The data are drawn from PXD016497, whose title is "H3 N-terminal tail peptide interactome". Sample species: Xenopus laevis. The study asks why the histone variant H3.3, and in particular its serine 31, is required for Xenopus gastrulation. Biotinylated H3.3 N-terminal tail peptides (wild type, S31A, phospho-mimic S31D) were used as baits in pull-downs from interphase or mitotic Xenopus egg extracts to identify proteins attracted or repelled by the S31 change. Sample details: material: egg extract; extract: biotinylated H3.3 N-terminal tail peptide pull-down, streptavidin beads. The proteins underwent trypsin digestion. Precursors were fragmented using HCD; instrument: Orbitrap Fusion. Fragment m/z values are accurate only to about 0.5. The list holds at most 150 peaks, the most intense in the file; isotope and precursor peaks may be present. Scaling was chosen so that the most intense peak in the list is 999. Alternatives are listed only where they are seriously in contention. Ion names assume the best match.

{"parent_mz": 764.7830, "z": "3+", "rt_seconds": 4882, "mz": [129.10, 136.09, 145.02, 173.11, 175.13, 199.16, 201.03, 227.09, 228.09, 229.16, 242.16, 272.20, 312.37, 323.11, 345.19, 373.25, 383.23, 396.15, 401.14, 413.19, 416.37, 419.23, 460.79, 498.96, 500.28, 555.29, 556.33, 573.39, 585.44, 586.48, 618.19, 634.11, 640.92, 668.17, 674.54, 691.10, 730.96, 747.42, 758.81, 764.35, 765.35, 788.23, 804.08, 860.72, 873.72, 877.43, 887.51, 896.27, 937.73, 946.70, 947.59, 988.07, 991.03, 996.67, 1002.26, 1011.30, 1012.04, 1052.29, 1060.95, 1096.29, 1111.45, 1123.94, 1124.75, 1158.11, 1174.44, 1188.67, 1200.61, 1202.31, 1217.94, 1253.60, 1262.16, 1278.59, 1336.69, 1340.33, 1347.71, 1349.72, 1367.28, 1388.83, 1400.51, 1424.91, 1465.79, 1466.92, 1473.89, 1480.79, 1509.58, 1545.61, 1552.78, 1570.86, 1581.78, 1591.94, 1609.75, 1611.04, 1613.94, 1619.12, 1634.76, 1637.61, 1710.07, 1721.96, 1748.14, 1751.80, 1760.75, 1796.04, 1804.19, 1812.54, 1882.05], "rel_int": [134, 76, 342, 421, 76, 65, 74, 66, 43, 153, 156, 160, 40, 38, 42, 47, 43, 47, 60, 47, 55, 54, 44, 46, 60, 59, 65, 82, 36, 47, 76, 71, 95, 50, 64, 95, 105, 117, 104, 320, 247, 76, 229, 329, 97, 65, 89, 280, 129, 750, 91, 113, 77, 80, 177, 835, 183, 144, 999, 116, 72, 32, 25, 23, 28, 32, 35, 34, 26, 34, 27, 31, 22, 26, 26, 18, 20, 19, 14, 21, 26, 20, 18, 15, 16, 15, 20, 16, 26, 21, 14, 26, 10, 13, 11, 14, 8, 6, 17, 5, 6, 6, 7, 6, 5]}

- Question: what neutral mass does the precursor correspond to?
  2291.327 Da [(m/z − 1.00728) × 3].

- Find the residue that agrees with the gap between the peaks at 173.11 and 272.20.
  Delta = 99.09; match: valine (V) (residue mass 99.07).

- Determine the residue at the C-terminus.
  Residue: lysine (K).

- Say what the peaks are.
  1111.45: y10, 691.10: y12++ +LR, 747.42: y13++ +L, 804.08: y14++ +L, 860.72: y15++ +I, 896.27: y16++ +A, 946.70: y17++ +T, 1011.30: y18++ +E, 674.54: y18+++, 1060.95: y19++ +V, 1096.29: y20++ +A, 173.11: b2 +TA, 272.20: b3 +V, 401.14: b4 +E, 573.39: b6 +TA, 129.10: y1-H2O, 937.73: y17-H2O++, 1002.26: y18-H2O++, 383.23: b4-H2O, 555.29: b6-H2O, 145.02: a2, 373.25: a4, 887.51: y16-NH3++ or y16-H2O++, 758.81: parent-H2O+++

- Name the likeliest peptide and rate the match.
  TAVETAILLLRIDDIVSGHKK (confidence 99%)

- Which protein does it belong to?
  T-complex protein 1 subunit gamma (cct3, P50143), residues 507 to 527; the same sequence is also encoded elsewhere (other genes: 1).

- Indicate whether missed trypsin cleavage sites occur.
  The number of missed sites is 2: after R11 and K20.

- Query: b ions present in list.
  b2, b3, b4 and b6.